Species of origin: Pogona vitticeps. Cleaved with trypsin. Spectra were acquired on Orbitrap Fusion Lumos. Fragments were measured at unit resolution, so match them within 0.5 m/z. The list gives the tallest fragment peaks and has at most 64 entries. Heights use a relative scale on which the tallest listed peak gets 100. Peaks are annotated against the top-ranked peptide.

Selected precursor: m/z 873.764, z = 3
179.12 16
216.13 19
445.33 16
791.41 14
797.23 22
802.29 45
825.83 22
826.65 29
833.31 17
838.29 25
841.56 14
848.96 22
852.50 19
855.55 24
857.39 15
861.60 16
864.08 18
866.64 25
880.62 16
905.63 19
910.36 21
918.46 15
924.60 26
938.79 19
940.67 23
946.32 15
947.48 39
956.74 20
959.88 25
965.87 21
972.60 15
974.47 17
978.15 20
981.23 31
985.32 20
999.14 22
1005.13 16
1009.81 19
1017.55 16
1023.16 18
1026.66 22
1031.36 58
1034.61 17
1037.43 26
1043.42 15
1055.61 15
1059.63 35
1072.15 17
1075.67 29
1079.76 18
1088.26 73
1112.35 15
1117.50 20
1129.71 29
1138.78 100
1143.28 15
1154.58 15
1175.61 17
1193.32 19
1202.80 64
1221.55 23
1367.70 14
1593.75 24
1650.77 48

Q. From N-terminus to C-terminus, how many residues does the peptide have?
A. Peptide length = 24 residues.

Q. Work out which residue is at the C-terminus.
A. Lysine, i.e. K.

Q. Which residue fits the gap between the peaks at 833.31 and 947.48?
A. The gap comes to 114.17. The residue that fits is asparagine (N), residue mass 114.04.

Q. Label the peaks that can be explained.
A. 833.31 y7, 947.48 y8, 1075.67 y9, 1367.70 y11, 1593.75 y13, 797.23 y13++, 1650.77 y14, 825.83 y14++, 1031.36 y18++, 1059.63 y19++, 1088.26 y20++, 1138.78 y21++, 1202.80 y22++, 802.29 y22+++, 216.13 b2, 445.33 b4, 1026.66 b11, 959.88 b18++, 866.64 y15-H2O++, 1129.71 y21-H2O++, 852.50 b9-H2O, 1072.15 b20-H2O++

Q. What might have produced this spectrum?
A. SQKTGGPVDVGPEYEKNMNEQIAK
Match confidence: 0.99
Not ruled out: none in contention

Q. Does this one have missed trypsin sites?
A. The missed-cleavage count is 2, with no cut after K3 and K16.

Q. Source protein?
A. ATP synthase-coupling factor 6, mitochondrial (ATP5PF, A0A6J0T9P9), residues 56 to 79.

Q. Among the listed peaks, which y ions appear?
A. y7, y8, y9, y11, y13, y14, y18, y19, y20, y21 and y22.